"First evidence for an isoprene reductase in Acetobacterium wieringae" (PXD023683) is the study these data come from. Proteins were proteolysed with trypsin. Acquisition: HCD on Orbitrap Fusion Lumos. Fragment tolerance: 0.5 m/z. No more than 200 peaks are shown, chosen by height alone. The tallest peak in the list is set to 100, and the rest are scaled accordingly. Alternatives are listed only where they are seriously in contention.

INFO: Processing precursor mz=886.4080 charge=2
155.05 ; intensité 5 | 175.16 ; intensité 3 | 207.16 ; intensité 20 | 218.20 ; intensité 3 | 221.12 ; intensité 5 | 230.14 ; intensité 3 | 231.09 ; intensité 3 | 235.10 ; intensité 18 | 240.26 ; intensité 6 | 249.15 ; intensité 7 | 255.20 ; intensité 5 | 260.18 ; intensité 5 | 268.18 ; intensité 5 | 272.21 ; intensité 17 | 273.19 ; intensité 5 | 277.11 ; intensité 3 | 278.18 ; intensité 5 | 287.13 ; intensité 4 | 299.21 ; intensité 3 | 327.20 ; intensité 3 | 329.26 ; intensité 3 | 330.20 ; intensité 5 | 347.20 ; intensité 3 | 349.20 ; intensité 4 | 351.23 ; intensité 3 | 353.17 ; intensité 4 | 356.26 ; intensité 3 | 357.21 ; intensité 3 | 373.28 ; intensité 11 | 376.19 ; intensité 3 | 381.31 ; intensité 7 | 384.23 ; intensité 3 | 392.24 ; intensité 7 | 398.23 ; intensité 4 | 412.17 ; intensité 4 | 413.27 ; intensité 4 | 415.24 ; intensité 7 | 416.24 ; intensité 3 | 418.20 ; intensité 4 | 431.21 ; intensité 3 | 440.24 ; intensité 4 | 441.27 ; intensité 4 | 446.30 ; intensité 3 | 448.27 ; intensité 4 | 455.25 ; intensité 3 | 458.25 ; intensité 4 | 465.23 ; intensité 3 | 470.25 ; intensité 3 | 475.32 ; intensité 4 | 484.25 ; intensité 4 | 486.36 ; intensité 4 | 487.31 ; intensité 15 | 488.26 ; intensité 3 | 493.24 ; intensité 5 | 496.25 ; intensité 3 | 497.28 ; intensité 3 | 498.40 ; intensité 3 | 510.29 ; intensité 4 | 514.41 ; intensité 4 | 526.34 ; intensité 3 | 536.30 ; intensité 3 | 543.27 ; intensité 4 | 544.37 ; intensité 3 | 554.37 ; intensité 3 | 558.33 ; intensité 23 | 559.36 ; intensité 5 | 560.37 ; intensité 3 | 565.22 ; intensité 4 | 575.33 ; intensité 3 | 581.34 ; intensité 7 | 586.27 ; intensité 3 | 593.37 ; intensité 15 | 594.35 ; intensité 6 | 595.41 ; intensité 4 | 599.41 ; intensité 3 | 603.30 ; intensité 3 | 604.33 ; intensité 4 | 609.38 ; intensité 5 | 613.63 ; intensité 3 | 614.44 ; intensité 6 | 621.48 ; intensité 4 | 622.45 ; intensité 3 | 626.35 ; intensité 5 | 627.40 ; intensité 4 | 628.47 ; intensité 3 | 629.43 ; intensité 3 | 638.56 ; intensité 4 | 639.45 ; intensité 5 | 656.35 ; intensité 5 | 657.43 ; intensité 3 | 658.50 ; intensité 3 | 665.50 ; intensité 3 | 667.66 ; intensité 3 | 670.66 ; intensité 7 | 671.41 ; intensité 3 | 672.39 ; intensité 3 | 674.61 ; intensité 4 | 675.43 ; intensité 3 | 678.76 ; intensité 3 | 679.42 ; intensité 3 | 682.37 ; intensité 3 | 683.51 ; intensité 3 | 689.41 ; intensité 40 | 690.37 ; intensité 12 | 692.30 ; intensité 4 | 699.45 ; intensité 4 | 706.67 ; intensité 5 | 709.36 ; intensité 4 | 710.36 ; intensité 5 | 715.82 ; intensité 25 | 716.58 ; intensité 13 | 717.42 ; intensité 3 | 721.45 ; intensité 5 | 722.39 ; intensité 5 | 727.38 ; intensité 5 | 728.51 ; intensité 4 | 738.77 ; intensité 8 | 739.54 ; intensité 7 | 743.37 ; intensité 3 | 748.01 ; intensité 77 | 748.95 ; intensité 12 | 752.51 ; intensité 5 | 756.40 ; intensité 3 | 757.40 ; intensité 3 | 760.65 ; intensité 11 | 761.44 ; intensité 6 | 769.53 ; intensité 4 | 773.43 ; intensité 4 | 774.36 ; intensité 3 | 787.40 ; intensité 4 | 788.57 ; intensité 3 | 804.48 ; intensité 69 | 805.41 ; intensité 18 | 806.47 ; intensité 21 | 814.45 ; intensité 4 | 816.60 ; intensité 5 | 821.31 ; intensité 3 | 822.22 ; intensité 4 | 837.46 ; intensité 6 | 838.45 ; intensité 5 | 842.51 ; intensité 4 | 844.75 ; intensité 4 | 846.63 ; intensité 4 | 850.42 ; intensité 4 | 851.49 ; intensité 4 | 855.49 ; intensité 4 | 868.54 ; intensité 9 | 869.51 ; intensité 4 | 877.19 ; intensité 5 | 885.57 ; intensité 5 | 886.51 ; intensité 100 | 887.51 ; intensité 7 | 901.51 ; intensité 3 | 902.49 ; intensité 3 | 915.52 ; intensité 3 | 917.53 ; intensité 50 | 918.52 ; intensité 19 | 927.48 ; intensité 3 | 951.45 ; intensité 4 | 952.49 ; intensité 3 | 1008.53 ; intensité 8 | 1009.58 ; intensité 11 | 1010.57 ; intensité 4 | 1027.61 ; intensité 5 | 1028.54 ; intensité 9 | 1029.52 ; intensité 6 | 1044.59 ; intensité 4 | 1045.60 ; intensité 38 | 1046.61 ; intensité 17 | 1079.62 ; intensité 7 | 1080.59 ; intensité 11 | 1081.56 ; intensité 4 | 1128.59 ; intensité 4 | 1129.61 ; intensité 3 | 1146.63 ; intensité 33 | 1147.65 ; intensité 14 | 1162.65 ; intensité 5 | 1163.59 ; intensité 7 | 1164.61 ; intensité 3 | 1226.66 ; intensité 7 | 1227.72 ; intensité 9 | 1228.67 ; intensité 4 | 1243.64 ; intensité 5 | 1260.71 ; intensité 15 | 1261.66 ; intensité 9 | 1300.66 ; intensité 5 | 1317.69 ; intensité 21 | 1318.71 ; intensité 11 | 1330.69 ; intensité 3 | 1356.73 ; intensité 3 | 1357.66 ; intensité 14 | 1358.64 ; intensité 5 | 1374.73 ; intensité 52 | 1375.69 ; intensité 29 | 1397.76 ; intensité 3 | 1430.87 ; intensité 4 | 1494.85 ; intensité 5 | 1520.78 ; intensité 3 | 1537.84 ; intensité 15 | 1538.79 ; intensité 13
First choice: AYYGGNTQIDMANTPR, very strong
Modifications: none
Elemental formula: C75H114N22O26S
Explained intensity: 45%
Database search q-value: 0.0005
Observed mass: 1770.801 Da
Interpreted peaks: 175.16 (y1) | 272.21 (y2) | 373.28 (y3) | 487.31 (y4) | 558.33 (y5) | 689.41 (y6) | 804.48 (y7) | 917.53 (y8) | 1045.60 (y9) | 1146.63 (y10) | 1260.71 (y11) | 1317.69 (y12) | 1374.73 (y13) | 1537.84 (y14) | 235.10 (b2) | 398.23 (b3) | 455.25 (b4) | 626.35 (b6) | 727.38 (b7) | 855.49 (b8) | 255.20 (y2-NH3) | 356.26 (y3-NH3) | 672.39 (y6-NH3) | 787.40 (y7-NH3) | 1027.61 (y9-H2O) | 1028.54 (y9-NH3) | 1128.59 (y10-H2O) | 1243.64 (y11-NH3) | 1300.66 (y12-NH3) | 1356.73 (y13-H2O) | 1357.66 (y13-NH3) | 1520.78 (y14-NH3) | 609.38 (b6-NH3) | 709.36 (b7-H2O) | 710.36 (b7-NH3) | 837.46 (b8-H2O) | 951.45 (b9-NH3) | 207.16 (a2) | 484.25 (a5) | 488.26 (y4 13C) | 559.36 (y5 13C) | 690.37 (y6 13C) | 805.41 (y7 13C) | 918.52 (y8 13C) | 952.49 (b9-NH3 13C) | 1029.52 (y9-NH3 13C) | 1046.61 (y9 13C) | 1147.65 (y10 13C) | 1261.66 (y11 13C) | 1318.71 (y12 13C) | 1358.64 (y13-NH3 13C) | 1375.69 (y13 13C) | 1538.79 (y14 13C)